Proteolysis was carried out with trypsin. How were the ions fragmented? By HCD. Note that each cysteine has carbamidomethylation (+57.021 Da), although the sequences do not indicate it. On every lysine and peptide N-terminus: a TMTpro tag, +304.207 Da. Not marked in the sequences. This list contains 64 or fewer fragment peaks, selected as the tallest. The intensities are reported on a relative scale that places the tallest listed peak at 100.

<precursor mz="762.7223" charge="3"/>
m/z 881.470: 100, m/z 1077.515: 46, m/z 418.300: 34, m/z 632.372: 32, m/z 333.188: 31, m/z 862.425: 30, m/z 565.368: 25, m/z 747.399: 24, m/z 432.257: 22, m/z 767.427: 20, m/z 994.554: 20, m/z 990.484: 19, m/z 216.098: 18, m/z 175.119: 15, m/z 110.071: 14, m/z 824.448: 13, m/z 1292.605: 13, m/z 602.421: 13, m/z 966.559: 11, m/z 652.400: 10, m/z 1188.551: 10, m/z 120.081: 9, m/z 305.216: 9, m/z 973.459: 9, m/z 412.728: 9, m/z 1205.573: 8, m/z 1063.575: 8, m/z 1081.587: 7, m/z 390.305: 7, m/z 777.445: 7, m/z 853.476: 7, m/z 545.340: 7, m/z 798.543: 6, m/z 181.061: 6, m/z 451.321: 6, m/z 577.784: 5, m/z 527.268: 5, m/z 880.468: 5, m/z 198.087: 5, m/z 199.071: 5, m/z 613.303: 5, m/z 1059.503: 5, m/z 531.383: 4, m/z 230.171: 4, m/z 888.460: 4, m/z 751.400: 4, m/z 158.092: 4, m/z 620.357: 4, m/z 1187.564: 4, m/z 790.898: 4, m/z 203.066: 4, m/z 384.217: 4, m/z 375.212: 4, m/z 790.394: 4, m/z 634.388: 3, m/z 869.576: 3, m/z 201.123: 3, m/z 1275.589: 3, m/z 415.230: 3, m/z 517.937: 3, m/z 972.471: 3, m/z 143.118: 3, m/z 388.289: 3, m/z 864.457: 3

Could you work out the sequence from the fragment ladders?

Precursor m/z 762.7223, charge 3+, neutral mass 2285.145 Da.

Start at 19.018 (water plus a proton) and follow the y series from the C-terminus:
y1 175.119: +156.101 = R
y3 333.188: +158.069 = tentatively A + S, or G + T, order unknown
y4 432.257: +99.069 = V
y5 545.340: +113.083 = L/I
y6 632.372: +87.032 = S
y7 747.399: +115.027 = D
y8 862.425: +115.026 = D
y9 990.484: +128.059 = Q
y10 1077.515: +87.031 = S
y11 1205.573: +128.058 = Q
y12 1292.605: +87.032 = S
Last y -> MH+ (whole peptide): 993.55 = a gap that this step does not resolve

b series, N-terminal residue first, counted from a proton (1.007):
b1 418.300: +417.293 = L/I with the terminal +304.21
b2 565.368: +147.068 = F
b3 652.400: +87.032 = S
b4 767.427: +115.027 = D
b5 824.448: +57.021 = G
b6 881.470: +57.022 = G
b7 994.554: +113.084 = L/I
b8 1081.587: +87.033 = S

Together the steps give LFSDGGLSQSQDDSLV[158.069 Da]R, with each open stretch written as its mass. Each L may be isoleucine.

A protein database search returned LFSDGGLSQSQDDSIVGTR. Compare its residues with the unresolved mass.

GT accounts for the 158.069 gap (calc. 158.069).
Total: 2285.146 Da calculated, 2285.145 Da from the precursor.

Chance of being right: 0.99
Ion assignments: b6+ at 881.470; y10+ at 1077.515; b1+ at 418.300; y6+ at 632.372; y3+ at 333.188; y8+ at 862.425; b2+ at 565.368; y7+ at 747.399; y4+ at 432.257; b4+ at 767.427; b7+ at 994.554; y9+ at 990.484; internal-SQ at 216.098; y1+ at 175.119; b5+ at 824.448; y12+ at 1292.605; a7+ at 966.559; b3+ at 652.400; y11-NH3+ at 1188.551; imm. F at 120.081; tag ion at 305.216; y9-NH3+ at 973.459; y11+ at 1205.573; b8-H2O+ at 1063.575; b8+ at 1081.587; a1+ at 390.305; a6+ at 853.476; y5+ at 545.340; internal-SQ-H2O at 198.087; y10-H2O+ at 1059.503; y1-NH3+ at 158.092; y11-H2O+ at 1187.564; internal-SD at 203.066; b3-H2O+ at 634.388; internal-LS at 201.123; y12-NH3+ at 1275.589; y4-NH3+ at 415.230; y9-H2O+ at 972.471